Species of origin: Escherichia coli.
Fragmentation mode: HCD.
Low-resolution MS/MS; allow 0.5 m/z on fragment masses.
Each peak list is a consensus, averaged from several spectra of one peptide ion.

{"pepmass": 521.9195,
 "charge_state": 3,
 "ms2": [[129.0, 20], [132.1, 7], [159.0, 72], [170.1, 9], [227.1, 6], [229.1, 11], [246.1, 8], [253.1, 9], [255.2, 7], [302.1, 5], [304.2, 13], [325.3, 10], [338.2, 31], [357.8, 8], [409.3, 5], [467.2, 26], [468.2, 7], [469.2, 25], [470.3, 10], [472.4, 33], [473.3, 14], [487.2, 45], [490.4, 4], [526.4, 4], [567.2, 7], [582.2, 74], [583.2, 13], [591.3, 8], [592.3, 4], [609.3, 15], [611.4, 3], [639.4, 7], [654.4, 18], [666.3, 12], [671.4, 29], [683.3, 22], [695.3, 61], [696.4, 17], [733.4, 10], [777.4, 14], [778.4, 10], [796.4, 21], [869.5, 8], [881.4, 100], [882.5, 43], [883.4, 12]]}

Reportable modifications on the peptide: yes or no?
Modifications to report: none.

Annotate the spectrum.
{"y2": 338.2, "y3": 467.2, "y4": 582.2, "y5": 695.3, "y6": 881.4, "b4": 487.2, "b6": 683.3, "b7": 869.5, "b4-H2O": 469.2, "b5-NH3": 567.2, "W immonium": 159.0, "y3 iso1": 468.2, "b4-H2O iso1": 470.3, "y4 iso1": 583.2, "y5 iso1": 696.4, "y6 iso1": 882.5}

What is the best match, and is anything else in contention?
DDKQPVWLDEYR, 99%

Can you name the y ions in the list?
y2, y3, y4, y5 and y6.

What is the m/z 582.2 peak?
Identity of m/z 582.2: y4 - the last 4 residues (DEYR), charge 1+.

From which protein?
NADH-quinone oxidoreductase subunit F (nuoF, P31979), residues 19 to 30.

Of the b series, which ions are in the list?
b4, b6 and b7.